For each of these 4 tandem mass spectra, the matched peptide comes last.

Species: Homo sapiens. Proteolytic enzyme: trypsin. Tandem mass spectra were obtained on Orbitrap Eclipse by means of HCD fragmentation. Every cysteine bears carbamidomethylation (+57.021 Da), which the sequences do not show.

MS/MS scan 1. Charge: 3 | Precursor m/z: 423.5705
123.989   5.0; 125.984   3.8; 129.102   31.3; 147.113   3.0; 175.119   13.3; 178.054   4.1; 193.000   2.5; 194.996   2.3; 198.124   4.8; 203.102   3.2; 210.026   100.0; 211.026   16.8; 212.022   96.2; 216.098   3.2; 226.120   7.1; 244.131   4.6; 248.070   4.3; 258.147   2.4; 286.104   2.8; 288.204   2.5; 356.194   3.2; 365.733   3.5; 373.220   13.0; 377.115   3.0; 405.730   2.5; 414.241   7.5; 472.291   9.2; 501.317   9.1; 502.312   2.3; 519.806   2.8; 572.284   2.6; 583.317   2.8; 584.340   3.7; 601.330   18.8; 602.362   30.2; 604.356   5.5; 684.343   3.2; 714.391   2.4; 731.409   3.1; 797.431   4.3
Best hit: TELKLEDKHR
Conf.: high
Other possibilities: none
Chemical formula: C54H93N17O18 | Cleavages seen: 5 of 9
Fragment annotation: {"y1": 175.119, "y6": 797.431, "y5": 684.343, "a2": 203.102, "y8(2+)": 519.806, "b6": 714.391}

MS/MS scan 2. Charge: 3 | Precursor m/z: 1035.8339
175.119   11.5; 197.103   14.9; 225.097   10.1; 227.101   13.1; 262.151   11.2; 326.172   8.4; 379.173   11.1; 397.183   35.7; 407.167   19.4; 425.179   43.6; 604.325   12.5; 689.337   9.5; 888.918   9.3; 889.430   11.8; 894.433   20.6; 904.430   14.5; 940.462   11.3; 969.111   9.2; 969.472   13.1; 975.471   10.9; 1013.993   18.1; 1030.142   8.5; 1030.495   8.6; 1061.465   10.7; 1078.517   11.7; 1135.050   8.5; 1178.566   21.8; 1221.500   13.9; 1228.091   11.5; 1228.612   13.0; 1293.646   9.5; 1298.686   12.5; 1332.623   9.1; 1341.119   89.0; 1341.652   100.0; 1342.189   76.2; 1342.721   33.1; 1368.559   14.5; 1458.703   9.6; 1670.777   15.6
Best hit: AESHPEVSIEHLGQVVQCSREEGLVCR
Conf.: high
Other possibilities: none
Chemical formula: C128H209N41O45S2 | Cleavages seen: 9 of 26
Fragment annotation: {"b4": 425.179, "a4": 397.183, "y20(2+)": 1178.566, "b4-H2O": 407.167, "y17(2+)": 1013.993, "y5": 604.325, "y18(2+)": 1078.517, "y1": 175.119, "y21(2+)": 1228.091, "b10-H2O": 1061.465, "y15(2+)": 888.918, "y23-NH3(2+)": 1332.623, "prec-NH3(3+)": 1030.142, "y19(2+)": 1135.050, "internal PEV": 326.172}

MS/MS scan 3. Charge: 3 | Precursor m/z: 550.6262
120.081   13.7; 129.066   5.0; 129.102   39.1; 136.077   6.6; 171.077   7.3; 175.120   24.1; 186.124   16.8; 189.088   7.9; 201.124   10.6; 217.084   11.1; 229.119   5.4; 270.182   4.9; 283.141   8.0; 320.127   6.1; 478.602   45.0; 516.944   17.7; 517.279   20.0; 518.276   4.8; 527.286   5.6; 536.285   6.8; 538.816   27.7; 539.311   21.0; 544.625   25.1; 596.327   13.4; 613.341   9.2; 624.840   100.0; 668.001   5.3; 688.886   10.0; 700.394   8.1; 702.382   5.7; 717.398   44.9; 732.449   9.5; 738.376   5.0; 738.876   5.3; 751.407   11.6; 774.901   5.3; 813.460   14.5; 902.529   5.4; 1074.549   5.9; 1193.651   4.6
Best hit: TDGKGDFVSLALRDR
Conf.: very high
Other possibilities: none
Chemical formula: C70H116N22O24 | Cleavages seen: 7 of 14
Fragment annotation: {"y11(2+)": 624.840, "y13(3+)": 478.602, "y13(2+)": 717.398, "y9(2+)": 538.816, "prec-H2O(3+)": 544.625, "y1": 175.120, "y14(3+) isotope": 517.279, "y14(3+)": 516.944, "internal GK": 186.124, "y7-NH3": 813.460, "imm. F": 120.081, "y10(2+)": 596.327, "b2": 217.084, "internal SL": 201.124, "y12(2+)": 688.886, "y5-NH3": 613.341, "a2": 189.088, "internal GDF": 320.127, "y14(2+)": 774.901, "b14(2+) isotope": 738.876, "b14(2+)": 738.376}

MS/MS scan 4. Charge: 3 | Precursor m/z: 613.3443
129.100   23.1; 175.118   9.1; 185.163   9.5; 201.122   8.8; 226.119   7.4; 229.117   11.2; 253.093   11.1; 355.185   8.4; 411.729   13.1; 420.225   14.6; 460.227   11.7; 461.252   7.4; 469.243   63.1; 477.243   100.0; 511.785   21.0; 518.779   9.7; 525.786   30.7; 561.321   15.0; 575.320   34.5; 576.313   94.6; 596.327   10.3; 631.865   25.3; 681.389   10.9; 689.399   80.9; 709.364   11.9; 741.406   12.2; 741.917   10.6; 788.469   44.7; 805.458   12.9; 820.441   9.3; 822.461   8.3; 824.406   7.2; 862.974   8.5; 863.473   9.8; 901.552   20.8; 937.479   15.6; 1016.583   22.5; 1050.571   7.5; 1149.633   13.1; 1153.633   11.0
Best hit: LDKSQIHDIVLVGGSTR
Conf.: very high
Other possibilities: none
Chemical formula: C79H136N24O26 | Cleavages seen: 12 of 16
Fragment annotation: {"y5": 477.243, "y6": 576.313, "y7": 689.399, "b8(2+)": 469.243, "y8": 788.469, "b10(2+)": 575.320, "b9(2+)": 525.786, "b11(2+)": 631.865, "y10": 1016.583, "y9": 901.552, "b8": 937.479, "y4": 420.225, "b10": 1149.633, "b7(2+)": 411.729, "y15(2+)": 805.458, "y14(2+)": 741.406, "b2": 229.117, "internal HD": 253.093, "y11": 1153.633, "b12(2+)": 681.389, "y16(2+) isotope": 863.473, "y1": 175.118, "a2": 201.122, "y16(2+)": 862.974, "b7": 822.461, "b9": 1050.571}